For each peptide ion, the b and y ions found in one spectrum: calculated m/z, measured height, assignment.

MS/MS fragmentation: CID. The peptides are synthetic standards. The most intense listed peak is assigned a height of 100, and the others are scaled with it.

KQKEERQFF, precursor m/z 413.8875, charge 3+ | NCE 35
129.084[10.3] b2^2+
166.086[81.2] y1
193.132[0.3] b3^2+
257.161[4.3] b2
257.653[4.3] b4^2+
299.161[1.0] y4^2+
313.155[16.2] y2
322.174[7.9] b5^2+
363.682[2.5] y5^2+
385.256[3.3] b3
400.225[9.2] b6^2+
428.203[0.5] y6^2+
441.213[0.8] y3
464.254[18.2] b7^2+
492.251[17.6] y7^2+
514.298[0.7] b4
537.788[100.0] b8^2+
556.280[64.4] y8^2+
597.314[6.5] y4
643.341[6.4] b5
726.357[4.6] y5
799.442[0.8] b6
855.400[1.9] y6
927.501[0.1] b7

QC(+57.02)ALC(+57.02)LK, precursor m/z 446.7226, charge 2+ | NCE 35
147.113[3.9] y1
260.197[19.5] y2
289.096[5.9] b2
302.678[0.4] y5^2+
360.134[0.8] b3
382.693[2.1] y6^2+
420.228[100.0] y3
473.218[4.5] b4
533.312[33.0] y4
604.349[37.0] y5
633.248[0.2] b5
746.332[2.5] b6
764.379[1.6] y6

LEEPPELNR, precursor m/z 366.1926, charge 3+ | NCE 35
145.085[0.8] y2^2+
175.119[7.2] y1
243.134[29.1] b2
266.148[6.4] y4^2+
289.162[6.2] y2
363.201[0.1] y6^2+
372.177[2.4] b3
402.246[7.0] y3
427.722[68.4] y7^2+
469.229[2.9] b4
492.243[100.0] y8^2+
566.282[0.5] b5
725.394[2.6] y6
808.409[0.1] b7
854.437[0.1] y7

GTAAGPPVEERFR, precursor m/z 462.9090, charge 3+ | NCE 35
159.076[4.9] b2
175.119[1.2] y1
230.114[4.0] b3
301.151[17.4] b4
304.169[2.4] y4^2+
322.187[0.3] y2
358.172[12.5] b5
368.690[0.1] y5^2+
418.225[0.5] y6^2+
455.225[0.9] b6
466.751[0.5] y7^2+
478.288[0.1] y3
515.277[73.9] y8^2+
533.270[0.1] b11^2+
543.788[76.3] y9^2+
579.307[67.6] y10^2+
607.331[1.2] y4
614.825[100.0] y11^2+
651.346[0.4] b8
665.349[3.1] y12^2+
736.374[0.1] y5
780.389[0.2] b9
835.442[0.1] y6
909.431[0.1] b10
932.495[0.1] y7
1086.569[0.1] y9

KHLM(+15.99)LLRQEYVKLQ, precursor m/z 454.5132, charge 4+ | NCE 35
147.076[6.0] y1
176.098[0.6] b4^3+
190.126[0.3] b3^2+
213.793[1.1] b5^3+
244.166[6.6] y4^2+
260.160[12.3] y2
263.644[5.1] b4^2+
266.161[2.3] b2
303.521[2.0] b7^3+
320.186[3.9] b5^2+
325.697[5.9] y5^2+
346.208[3.1] b8^3+
355.201[2.0] y8^3+
376.728[1.5] b6^2+
379.245[6.2] b3
388.255[52.5] y3
389.222[22.9] b9^3+
390.219[4.0] y6^2+
392.896[2.2] y9^3+
443.576[17.1] b10^3+
476.599[2.8] b11^3+
479.603[13.6] y11^3+
487.324[100.0] y4
517.297[30.4] y12^3+
519.297[8.2] b12^3+
526.281[5.0] b4
532.298[46.9] y8^2+
562.984[22.3] y13^3+
583.329[44.5] b9^2+
588.840[67.3] y9^2+
639.365[2.4] b5
645.382[75.0] y10^2+
650.387[22.4] y5
664.861[16.4] b10^2+
714.395[16.2] b11^2+
718.900[4.6] y11^2+
752.449[1.2] b6
775.442[1.6] y12^2+
778.443[3.3] b12^2+
779.430[2.5] y6
834.985[0.5] b13^2+
907.488[0.7] y7
908.550[0.1] b7
1063.589[0.3] y8
1328.714[0.1] b10

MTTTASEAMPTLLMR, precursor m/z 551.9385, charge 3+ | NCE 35
175.119[5.4] y1
233.095[22.7] b2
306.159[6.3] y2
317.191[1.7] y5^2+
334.143[3.2] b3
365.718[32.7] y6^2+
419.243[15.2] y3
431.238[14.5] y7^2+
435.191[8.4] b4
506.228[35.7] b5
531.278[16.5] y9^2+
532.328[13.4] y4
574.794[9.9] y10^2+
593.260[7.7] b6
610.312[7.7] y11^2+
633.375[5.6] y5
660.836[5.5] y12^2+
711.360[17.6] y13^2+
722.303[20.5] b7
730.428[41.2] y6
793.340[100.0] b8
861.469[2.3] y7
924.380[26.4] b9
932.506[0.8] y8
1021.433[0.2] b10
1122.481[0.1] b11

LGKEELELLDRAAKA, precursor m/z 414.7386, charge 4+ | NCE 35
145.097[0.1] y3^2+
171.113[0.7] b2
172.780[0.1] y5^3+
211.122[0.1] y6^3+
218.150[0.4] y2
248.817[0.2] y7^3+
258.666[2.4] y5^2+
279.150[0.7] b5^2+
286.512[2.0] y8^3+
289.187[0.2] y3
299.208[1.0] b3
316.180[5.7] y6^2+
329.526[0.3] y9^3+
335.692[4.6] b6^2+
360.224[0.4] y4
367.221[2.0] y10^3+
372.722[16.1] y7^2+
400.213[5.0] b7^2+
410.235[0.1] y11^3+
428.250[0.7] b4
429.264[21.9] y8^2+
432.910[0.3] b11^3+
453.249[0.2] y12^3+
456.589[1.8] b12^3+
456.755[1.8] b8^2+
480.268[0.7] b13^3+
493.785[28.7] y9^2+
495.947[6.2] y13^3+
513.297[0.4] b9^2+
514.954[100.0] y14^3+
550.327[3.4] y10^2+
557.293[4.4] b5
570.811[0.6] b10^2+
614.848[1.0] y11^2+
631.352[0.8] y6
648.862[0.1] b11^2+
670.377[3.7] b6
679.370[5.0] y12^2+
684.380[0.2] b12^2+
719.899[1.2] b13^2+
743.417[0.1] y13^2+
744.436[0.6] y7
799.420[2.1] b7
857.520[0.1] y8
912.504[0.3] b8
1025.588[0.1] b9
1099.647[0.1] y10
1140.615[0.1] b10

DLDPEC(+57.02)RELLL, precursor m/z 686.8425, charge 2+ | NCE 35
229.118[1.7] b2
245.186[3.7] y2
322.211[0.1] y5^2+
344.145[2.3] b3
358.270[0.8] y3
402.226[0.5] y6^2+
441.198[2.7] b4
487.313[0.9] y4
508.211[1.7] b8^2+
515.273[18.8] y8^2+
564.753[16.7] b9^2+
570.241[2.5] b5
572.787[8.3] y9^2+
621.295[100.0] b10^2+
629.329[7.3] y10^2+
643.414[5.7] y5
730.271[1.2] b6
803.444[1.9] y6
886.372[1.2] b7
932.487[0.9] y7
1015.415[2.2] b8
1029.540[7.7] y8
1128.499[13.9] b9
1144.567[2.7] y9
1241.583[1.9] b10
1257.651[0.1] y10

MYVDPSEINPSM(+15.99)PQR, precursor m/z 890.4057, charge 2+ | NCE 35
295.111[12.0] b2
303.178[4.5] y2
394.180[13.9] b3
400.230[68.8] y3
423.200[4.5] y7^2+
509.206[36.1] b4
544.264[13.6] y9^2+
547.266[16.5] y4
606.259[19.8] b5
634.298[6.2] y5
636.306[49.7] y11^2+
693.291[21.1] b6
693.820[21.1] y12^2+
731.350[100.0] y6
743.354[67.1] y13^2+
822.334[32.8] b7
824.885[21.0] y14^2+
845.393[95.9] y7
935.418[46.6] b8
958.477[32.5] y8
1049.461[50.1] b9
1087.520[12.1] y9
1146.514[8.2] b10
1174.552[19.2] y10
1233.546[9.8] b11
1271.605[89.8] y11
1380.581[36.7] b12
1386.632[18.0] y12
1477.634[29.1] b13
1485.700[7.3] y13
1605.692[7.5] b14

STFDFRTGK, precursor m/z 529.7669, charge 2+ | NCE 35
189.087[8.7] b2
204.134[2.1] y2
231.145[0.5] y4^2+
304.679[13.9] y5^2+
305.182[13.9] y3
336.155[2.2] b3
362.193[2.4] y6^2+
377.680[0.2] b6^2+
428.203[2.7] b7^2+
435.727[100.0] y7^2+
451.182[11.1] b4
456.714[12.3] b8^2+
461.283[10.7] y4
486.251[29.3] y8^2+
598.251[1.9] b5
608.352[45.9] y5
723.378[35.3] y6
754.352[4.9] b6
855.400[2.6] b7
870.447[34.1] y7
912.421[10.8] b8